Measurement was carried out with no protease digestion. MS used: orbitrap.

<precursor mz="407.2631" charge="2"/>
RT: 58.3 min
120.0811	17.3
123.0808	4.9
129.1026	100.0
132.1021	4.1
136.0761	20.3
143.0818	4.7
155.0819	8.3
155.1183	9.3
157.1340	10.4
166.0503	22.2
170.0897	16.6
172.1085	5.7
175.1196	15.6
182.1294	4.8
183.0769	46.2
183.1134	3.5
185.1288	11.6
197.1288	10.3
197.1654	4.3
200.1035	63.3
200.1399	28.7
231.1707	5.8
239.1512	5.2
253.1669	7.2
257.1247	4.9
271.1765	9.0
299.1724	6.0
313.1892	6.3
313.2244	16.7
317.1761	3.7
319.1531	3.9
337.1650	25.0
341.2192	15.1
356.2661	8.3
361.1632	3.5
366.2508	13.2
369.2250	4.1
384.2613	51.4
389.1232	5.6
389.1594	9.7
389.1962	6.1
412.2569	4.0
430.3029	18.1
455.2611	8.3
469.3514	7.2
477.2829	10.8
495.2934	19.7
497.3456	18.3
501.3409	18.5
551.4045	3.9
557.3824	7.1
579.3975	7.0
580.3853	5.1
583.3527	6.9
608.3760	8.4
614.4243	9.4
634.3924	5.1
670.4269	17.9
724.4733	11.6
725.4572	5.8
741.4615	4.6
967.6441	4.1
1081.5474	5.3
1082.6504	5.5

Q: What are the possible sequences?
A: {"AQIAKALV": "95%"}

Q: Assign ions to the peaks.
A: y2 (231.1707); y4 (430.3029); y5 (501.3409); y6 (614.4243); b2 (200.1035); b3 (313.1892); b6 (583.3527); y7-17 (725.4572); b2-17 (183.0769); b5-17 (495.2934); a2 (172.1085); internal AKA (271.1765); internal IAK (313.2244); internal IAKA (384.2613)

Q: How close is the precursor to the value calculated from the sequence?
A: m/z (calc) = 407.2633; error = -0.4 ppm.

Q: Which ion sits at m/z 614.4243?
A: The m/z 614.4243 peak is y6, meaning the last 6 residues (IAKALV), charge 1+.

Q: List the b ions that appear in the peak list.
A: b2, b3 and b6.